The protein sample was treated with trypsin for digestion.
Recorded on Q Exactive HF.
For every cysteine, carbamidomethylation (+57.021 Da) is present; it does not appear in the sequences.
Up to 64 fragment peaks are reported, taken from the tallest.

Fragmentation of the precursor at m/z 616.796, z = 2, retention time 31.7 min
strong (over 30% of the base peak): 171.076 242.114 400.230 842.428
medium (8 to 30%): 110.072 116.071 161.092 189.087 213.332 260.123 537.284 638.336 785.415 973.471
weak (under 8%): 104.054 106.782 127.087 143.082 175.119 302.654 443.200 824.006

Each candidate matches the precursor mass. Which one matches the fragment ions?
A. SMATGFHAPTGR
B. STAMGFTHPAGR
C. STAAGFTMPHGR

B, i.e. STAMGFTHPAGR.

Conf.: 0.99
Peaks accounted for: y1 at 175.12 | y4 at 400.23 | y5 at 537.28 | y6 at 638.34 | y7 at 785.42 | y8 at 842.43 | y9 at 973.47 | b2 at 189.09 | b3 at 260.12 | b2-H2O at 171.08 | b3-H2O at 242.11 | a2 at 161.09 | immonium M at 104.05 | immonium H at 110.07